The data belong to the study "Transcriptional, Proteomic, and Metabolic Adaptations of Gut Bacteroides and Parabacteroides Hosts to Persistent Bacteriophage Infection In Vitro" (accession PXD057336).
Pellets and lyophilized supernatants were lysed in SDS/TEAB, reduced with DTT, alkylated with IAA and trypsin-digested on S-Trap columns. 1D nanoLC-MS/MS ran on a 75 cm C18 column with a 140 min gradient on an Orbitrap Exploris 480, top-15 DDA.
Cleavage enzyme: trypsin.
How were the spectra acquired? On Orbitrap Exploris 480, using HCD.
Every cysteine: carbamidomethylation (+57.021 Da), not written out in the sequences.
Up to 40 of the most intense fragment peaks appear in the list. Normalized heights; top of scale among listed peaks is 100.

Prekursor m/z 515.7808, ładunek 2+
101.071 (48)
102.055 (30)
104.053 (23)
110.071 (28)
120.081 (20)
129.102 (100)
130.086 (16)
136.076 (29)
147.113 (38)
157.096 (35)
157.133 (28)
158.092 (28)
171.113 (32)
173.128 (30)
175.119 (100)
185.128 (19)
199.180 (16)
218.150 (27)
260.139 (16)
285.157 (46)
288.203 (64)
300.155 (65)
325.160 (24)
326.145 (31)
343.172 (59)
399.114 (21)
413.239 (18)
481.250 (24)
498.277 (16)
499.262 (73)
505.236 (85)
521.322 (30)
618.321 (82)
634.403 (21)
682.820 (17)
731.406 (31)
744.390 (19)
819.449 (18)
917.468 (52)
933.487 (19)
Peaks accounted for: y1 +R 175.119; y5 505.236; y6 +I 618.321; y7 +I 731.406; y9 +GE 917.468; b2 +IG 171.113; b3 +E 300.155; b4 +I 413.239; y1-NH3 158.092; immonium E 102.055
Suggested sequence: IGEIIGGSER - secure
Formula: C43H75N13O16 | Theoretical neutral mass: 1029.5455 Da | Precursor mass error: +1.5 ppm | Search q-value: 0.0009